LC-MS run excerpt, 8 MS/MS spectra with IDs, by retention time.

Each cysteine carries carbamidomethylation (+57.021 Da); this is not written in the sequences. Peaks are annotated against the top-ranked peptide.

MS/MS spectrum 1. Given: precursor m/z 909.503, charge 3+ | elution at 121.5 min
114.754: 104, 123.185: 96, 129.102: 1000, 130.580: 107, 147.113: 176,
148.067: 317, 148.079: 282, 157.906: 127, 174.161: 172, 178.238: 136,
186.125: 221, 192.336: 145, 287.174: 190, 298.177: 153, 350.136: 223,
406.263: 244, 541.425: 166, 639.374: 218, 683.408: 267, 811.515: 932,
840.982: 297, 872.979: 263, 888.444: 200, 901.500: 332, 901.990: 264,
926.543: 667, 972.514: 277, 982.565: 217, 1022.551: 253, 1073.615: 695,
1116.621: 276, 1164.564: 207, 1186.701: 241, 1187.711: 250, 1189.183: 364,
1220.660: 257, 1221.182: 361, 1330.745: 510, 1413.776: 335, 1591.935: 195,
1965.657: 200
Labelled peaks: y1 +K 147.113, y7 811.515, y7++ 406.263, y8 +D 926.543, y9 +F 1073.615, y10 +I 1186.701, y12 +GS 1330.745, y16++ 872.979, y17++ +G 901.500, y19++ +EL 1022.551, y23++ 1220.660, b3 +TGK 287.174, b7 683.408, b10 +ELG 982.565, y1-H2O 129.102, y16-CH4SO++ 840.982, int GK 186.125, int PLS 298.177, int PLSVEL 639.374, y10 13C 1187.711
Candidate: TGKPLSVELGPGIM(ox)GSIFDGIQRPLK
Certainty: fairly high, 90%
Elemental formula: C122H204N32O36S | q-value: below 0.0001 | Source protein: V-type proton ATPase catalytic subunit A (vha-13, Q9XW92) | Protein's organism: Caenorhabditis elegans

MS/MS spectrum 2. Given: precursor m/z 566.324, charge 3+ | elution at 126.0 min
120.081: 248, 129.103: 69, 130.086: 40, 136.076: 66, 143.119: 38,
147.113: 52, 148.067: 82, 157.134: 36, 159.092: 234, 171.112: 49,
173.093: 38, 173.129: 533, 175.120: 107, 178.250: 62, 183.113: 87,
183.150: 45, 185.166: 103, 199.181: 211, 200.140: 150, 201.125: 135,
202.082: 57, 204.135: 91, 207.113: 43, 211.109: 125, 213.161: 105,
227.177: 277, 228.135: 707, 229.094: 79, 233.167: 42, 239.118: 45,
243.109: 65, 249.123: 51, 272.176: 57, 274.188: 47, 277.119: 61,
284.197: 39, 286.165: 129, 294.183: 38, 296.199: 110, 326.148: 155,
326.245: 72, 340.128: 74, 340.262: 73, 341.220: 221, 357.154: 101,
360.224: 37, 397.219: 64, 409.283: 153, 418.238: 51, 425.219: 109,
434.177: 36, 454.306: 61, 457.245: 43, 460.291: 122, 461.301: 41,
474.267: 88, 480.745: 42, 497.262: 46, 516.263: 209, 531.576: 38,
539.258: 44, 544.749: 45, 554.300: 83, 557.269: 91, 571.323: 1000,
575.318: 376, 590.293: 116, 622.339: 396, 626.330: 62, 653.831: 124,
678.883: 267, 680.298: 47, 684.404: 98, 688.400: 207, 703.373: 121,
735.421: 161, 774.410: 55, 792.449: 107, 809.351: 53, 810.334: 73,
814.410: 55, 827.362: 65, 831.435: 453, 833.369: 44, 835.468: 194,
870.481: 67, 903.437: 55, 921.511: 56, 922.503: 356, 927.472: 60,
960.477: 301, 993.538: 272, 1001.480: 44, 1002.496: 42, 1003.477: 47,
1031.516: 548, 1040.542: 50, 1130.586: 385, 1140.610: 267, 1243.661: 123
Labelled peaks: y1 +K 147.113, y2 +G 204.135, y5 +DRD 590.293, y6 +I 703.373, y7 +A 774.410, y8 +G 831.435, y9 +E 960.477, y9++ 480.745, y10 +A 1031.516, y10++ 516.263, y11 +V 1130.586, y12 +I 1243.661, y12++ 622.339, y13++ +I 678.883, y14++ +I 735.421, y15++ +N 792.449, b2 +LN 228.135, b3 +I 341.220, b4 +I 454.306, y1-H2O 129.103, y1-NH3 130.086, y8-NH3 814.410, b2-NH3 211.109, a2 200.140, int IVA 284.197, int IIV 326.245, int III 340.262
Candidate: LNIIIVAEGAIDRDGK
Certainty: high, 99%
Elemental formula: C74H129N21O24 | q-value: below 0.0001 | Source protein: ATP-dependent 6-phosphofructokinase 1 (pfk-1.1, Q9TZL8) | Protein's organism: Caenorhabditis elegans

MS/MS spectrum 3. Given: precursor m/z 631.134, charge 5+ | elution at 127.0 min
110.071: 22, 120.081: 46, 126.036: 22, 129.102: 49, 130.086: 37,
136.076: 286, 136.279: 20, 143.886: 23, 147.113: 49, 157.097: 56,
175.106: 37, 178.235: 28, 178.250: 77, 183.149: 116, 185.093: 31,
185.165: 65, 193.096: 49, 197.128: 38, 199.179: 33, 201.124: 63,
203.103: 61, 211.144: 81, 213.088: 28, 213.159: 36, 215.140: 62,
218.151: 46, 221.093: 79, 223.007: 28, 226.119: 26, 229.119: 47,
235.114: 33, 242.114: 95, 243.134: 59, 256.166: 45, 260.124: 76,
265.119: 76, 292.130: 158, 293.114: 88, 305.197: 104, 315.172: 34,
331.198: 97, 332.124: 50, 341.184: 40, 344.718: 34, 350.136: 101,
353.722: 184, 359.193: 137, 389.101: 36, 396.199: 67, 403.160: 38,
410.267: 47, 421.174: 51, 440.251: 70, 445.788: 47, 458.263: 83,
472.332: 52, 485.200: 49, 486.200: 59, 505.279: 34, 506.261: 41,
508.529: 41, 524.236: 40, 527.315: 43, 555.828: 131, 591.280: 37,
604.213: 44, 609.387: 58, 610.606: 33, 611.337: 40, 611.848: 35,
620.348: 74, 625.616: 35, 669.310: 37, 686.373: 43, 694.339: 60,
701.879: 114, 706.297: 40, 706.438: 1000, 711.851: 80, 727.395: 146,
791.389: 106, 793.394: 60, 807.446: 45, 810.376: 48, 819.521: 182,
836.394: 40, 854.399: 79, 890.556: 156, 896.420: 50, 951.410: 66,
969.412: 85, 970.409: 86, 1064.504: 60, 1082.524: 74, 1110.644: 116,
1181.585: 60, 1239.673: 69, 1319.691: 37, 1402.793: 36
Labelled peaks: y4 472.332, y5 +H 609.387, y5++ 305.197, y6 +P 706.438, y6++ 353.722, y7 +L 819.521, y7++ 410.267, y8 +A 890.556, y8++ 445.788, y9++ +Y 527.315, y10 +G 1110.644, y10++ 555.828, y11 +E 1239.673, y11++ 620.348, y12++ +Y 701.879, b2 +TT 203.103, b3 +G 260.124, b4 +V 359.193, b5 +V 458.263, b7 +LD 686.373, y11-H2O++ 611.337, b2-H2O 185.093, b3-H2O 242.114, b4-H2O 341.184, b5-H2O 440.251, b15-H2O++ 711.851, a2 175.106, a4 331.198, int GV-CO 129.102, int GV 157.097, int PI-CO 183.149, int VL-CO 185.165, int GY-CO 193.096, int VP 197.128, int VT 201.124, int PI 211.144, int VL 213.159, int GY 221.093, int LD 229.119, int GVV 256.166, int YE-CO 265.119, int GYA 292.130, int YE 293.114, int YEG-H2O 332.124, int YEG 350.136, int EGYA 421.174, Imm-H 110.071, Imm-Y 136.076
Candidate: TTGVVLDSGDGVTHTVPIYEGYALPHAILR
Certainty: fairly high, 90%
Elemental formula: C142H223N37O44 | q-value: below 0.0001

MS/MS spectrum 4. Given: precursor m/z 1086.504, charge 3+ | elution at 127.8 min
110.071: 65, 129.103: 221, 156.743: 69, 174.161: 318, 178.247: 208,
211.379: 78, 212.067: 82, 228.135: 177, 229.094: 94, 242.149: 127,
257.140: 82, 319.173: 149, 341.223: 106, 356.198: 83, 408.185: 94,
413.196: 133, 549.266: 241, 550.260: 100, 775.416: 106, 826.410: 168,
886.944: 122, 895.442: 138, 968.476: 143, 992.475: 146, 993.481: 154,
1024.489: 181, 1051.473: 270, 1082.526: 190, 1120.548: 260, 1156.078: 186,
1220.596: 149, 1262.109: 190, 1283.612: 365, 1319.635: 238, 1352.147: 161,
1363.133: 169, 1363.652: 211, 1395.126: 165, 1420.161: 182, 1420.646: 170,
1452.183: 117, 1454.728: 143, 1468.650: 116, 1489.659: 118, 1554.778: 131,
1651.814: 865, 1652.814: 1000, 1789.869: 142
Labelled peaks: y3 +GSR 319.173, y5 +TE 549.266, y9 992.475, y11 +GA 1120.548, y12 +Y 1283.612, y15 +TGI 1554.778, y16 +P 1651.814, y16++ 826.410, y18++ +FH 968.476, b3 +AGI 242.149, b4 +N 356.198, b28-H2O++ 1489.659, int QFH 413.196, Imm-H 110.071, y9 13C 993.481, y16 13C 1652.814
Candidate: AGINNSDM(ox)EFVQFHPTGIYGAGCLITEGSR
Certainty: fairly high, 90%
Elemental formula: C140H213N39O47S2 | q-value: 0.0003 | Source protein: Succinate dehydrogenase [ubiquinone] flavoprotein subunit, mitochondrial (sdha-1, Q09508) | Protein's organism: Caenorhabditis elegans

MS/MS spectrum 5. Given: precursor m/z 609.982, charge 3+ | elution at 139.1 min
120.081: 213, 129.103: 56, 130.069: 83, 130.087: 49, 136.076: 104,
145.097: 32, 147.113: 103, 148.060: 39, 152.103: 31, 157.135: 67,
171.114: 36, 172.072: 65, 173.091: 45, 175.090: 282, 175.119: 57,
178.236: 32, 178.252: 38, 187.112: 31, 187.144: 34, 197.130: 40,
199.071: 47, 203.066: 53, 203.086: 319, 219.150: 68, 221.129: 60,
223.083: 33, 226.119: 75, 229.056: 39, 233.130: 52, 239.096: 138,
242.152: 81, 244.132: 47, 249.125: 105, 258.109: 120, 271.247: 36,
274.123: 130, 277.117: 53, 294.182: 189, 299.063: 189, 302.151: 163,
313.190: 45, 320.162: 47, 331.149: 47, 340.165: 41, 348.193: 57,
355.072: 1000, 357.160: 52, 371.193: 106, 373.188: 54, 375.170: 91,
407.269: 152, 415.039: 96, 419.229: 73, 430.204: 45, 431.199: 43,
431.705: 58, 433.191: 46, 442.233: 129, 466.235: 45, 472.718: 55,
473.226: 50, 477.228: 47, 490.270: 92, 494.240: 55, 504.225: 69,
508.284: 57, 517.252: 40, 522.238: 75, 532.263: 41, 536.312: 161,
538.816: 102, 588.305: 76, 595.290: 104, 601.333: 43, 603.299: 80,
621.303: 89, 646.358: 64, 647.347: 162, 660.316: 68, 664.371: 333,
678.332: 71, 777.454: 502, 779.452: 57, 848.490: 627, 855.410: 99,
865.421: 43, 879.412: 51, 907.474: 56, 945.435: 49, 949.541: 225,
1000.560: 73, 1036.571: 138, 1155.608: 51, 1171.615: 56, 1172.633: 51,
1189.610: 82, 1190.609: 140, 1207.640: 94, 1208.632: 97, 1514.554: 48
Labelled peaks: y1 +K 147.113, y2 +F 294.182, y3 +L 407.269, y4 +E 536.312, y5 +Q 664.371, y6 +I 777.454, y7 +A 848.490, y8 +T 949.541, y9 +S 1036.571, y11 +GN 1207.640, b2 +MA 203.086, b3 +A 274.123, b4 +T 375.170, b5 +F 522.238, b6 +V 621.303, b7 +G 678.332, b9 +NS 879.412, y1-H2O 129.103, y1-NH3 130.087, y5-H2O 646.358, y5-NH3 647.347, y11-NH3 1190.609, b4-H2O 357.160, b5-H2O 504.225, b6-H2O 603.299, b7-H2O 660.316, a2 175.090, int AT-CO 145.097, int GN 172.072, int AT 173.091, int TF-CO 221.129, int AAT-H2O 226.119, int IQ 242.152, int AAT 244.132, int TF 249.125, int QE 258.109, int ATF-H2O 302.151, int AIQ 313.190, int ATF 320.162, int TFV 348.193, int IQE 371.193, int ATFV 419.229, int AIQE 442.233, Imm-F 120.081
Candidate: MAATFVGNSTAIQELFK
Certainty: high, 99%
Elemental formula: C82H130N20O25S | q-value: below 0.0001

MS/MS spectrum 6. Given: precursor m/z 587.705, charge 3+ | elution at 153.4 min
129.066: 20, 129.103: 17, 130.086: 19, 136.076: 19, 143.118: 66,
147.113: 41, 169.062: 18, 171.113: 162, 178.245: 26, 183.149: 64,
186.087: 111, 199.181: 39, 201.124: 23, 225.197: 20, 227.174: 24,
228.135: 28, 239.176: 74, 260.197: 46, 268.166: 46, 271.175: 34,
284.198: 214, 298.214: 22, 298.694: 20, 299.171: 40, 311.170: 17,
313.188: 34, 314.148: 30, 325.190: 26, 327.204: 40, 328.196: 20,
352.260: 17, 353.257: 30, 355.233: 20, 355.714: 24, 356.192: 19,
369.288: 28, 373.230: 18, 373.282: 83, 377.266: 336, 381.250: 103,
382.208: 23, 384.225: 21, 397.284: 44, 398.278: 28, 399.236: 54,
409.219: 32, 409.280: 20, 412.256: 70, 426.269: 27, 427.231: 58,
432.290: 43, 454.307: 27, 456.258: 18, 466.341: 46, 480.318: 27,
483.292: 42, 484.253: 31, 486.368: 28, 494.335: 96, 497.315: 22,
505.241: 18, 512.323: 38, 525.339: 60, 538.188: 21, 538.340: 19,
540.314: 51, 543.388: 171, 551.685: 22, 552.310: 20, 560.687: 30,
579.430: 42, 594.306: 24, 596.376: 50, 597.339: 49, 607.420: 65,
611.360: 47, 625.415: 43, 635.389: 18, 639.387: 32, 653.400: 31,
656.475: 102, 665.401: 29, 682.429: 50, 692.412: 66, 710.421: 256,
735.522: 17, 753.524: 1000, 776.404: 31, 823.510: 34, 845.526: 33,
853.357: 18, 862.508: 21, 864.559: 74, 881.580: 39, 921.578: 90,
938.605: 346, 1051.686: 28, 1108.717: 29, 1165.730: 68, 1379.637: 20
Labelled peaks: y1 +K 147.113, y2 +L 260.197, y3 +L 373.282, y4 +L 486.368, y5 +G 543.388, y6 +L 656.475, y7 +P 753.524, y7++ 377.266, y8 +Q 881.580, y9 +G 938.605, y10 +I 1051.686, y11 +G 1108.717, y12 +G 1165.730, b2 +VA 171.113, b3 +L 284.198, b4 +L 397.284, b5 +G 454.307, b6 +A 525.339, b7 +A 596.376, b8 +G 653.400, b9 +G 710.421, b10 +I 823.510, y1-H2O 129.103, y1-NH3 130.086, y8-NH3 864.559, y9-NH3 921.578, b8-H2O 635.389, b9-H2O 692.412, b11-H2O 862.508, a2 143.118, a4 369.288, a9 682.429, int GA 129.066, int GQ 186.087, int LL-CO 199.181, int LL 227.174, int GGI 228.135, int PLG 268.166, int ALL 298.214, int IGQ 299.171, int LGAA 313.188, int ALLG 355.233, int GIGQ 356.192, int PLGL 381.250, int PLGLL 494.335, int PLGLLL 607.420
Candidate: VALLGAAGGIGQPLGLLLK
Certainty: high, 99%
Elemental formula: C82H145N21O21 | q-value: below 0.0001 | Source protein: Malate dehydrogenase, mitochondrial (mdh-2, O02640) | Protein's organism: Caenorhabditis elegans

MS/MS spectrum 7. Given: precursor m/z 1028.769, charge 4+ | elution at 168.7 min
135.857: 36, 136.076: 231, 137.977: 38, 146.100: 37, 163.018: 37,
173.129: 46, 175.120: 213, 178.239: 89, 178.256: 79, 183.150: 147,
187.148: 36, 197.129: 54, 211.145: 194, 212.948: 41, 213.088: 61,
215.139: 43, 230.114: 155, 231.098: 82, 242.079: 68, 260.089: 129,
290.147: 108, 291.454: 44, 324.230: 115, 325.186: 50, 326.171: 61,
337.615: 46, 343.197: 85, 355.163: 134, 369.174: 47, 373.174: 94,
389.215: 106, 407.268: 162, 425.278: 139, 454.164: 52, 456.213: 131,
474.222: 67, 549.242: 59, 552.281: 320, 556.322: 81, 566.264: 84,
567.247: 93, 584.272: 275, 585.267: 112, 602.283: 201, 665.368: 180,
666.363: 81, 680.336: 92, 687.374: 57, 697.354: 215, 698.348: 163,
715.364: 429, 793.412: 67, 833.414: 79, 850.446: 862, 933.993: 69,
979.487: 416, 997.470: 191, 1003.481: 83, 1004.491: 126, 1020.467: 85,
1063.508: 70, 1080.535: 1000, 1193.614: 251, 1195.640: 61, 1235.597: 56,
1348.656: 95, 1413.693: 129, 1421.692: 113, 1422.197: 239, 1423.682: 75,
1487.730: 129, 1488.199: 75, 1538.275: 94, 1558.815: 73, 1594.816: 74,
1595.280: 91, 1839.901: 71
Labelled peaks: y1 +R 175.120, y2 +D 290.147, y3 +V 389.215, y4 +Y 552.281, y5 +I 665.368, y6 +Q 793.412, y7 +G 850.446, y8 +E 979.487, y9 +T 1080.535, y10 +I 1193.614, y12 +GY 1413.693, y16 1839.901, y25++ 1421.692, b3 +DGS 260.089, b4 +I 373.174, b5 +T 474.222, b6 +Q 602.283, b7 +I 715.364, y7-NH3 833.414, y9-NH3 1063.508, b3-H2O 242.079, b4-H2O 355.163, b5-H2O 456.213, b6-H2O 584.272, b7-H2O 697.354, b7-NH3 698.348, a7 687.374, int IP-CO 183.150, int IT-H2O 197.129, int IP 211.145, int PD 213.088, int IT 215.139, int TQ 230.114, int TE 231.098, int IPI 324.230, int ITQ-H2O 325.186, int IPD 326.171, int ITQ 343.197, int PILT 425.278, int PILTM 556.322, Imm-Y 136.076, y25++ 13C 1422.197
Candidate: DGSITQIPILTMPNDDITHPIPDLTGYITEGQIYVDR
Certainty: high, 99%
Elemental formula: C182H287N45O61S | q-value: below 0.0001 | Source protein: V-type proton ATPase subunit B 1 (vha-12, Q19626) | Protein's organism: Caenorhabditis elegans

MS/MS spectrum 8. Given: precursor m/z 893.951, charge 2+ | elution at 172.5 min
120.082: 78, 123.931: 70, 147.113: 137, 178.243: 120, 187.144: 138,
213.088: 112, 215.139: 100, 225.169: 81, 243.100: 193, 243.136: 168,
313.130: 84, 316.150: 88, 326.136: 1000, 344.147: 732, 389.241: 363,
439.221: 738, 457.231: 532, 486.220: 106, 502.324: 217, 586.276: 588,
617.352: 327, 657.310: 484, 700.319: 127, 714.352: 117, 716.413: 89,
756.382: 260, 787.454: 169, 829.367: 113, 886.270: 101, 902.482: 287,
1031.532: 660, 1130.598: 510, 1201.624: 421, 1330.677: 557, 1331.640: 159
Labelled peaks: y1 +K 147.113, y3 +LE 389.241, y4 +I 502.324, y5 +D 617.352, y6 +V 716.413, y7 +A 787.454, y8 +D 902.482, y9 +E 1031.532, y10 +V 1130.598, y11 +A 1201.624, y12 +E 1330.677, b2 +(ac)-AE 243.100, b3 +T 344.147, b4 +L 457.231, b5 +E 586.276, b6 +A 657.310, b7 +V 756.382, b3-H2O 326.136, b4-H2O 439.221, a3 316.150, int TL-CO 187.144, int TL 215.139, int LE 243.136
Candidate: (ac)-AETLEAVEDAVDILEK
Certainty: high, 99%
Elemental formula: C77H127N17O31 | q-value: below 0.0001 | Source protein: SURF6 homolog gldi-11 (gldi-11, Q23525) | Protein's organism: Caenorhabditis elegans

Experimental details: The sample comes from Caenorhabditis elegans. Recorded for this sample: material: whole body; genotype: wild type; treatment: Escherichia coli OP50 (control); time: 12 h post L4 (young adult); medium: peptone-free medium plates. The digestion used trypsin. Measured on Orbitrap Fusion Lumos (HCD).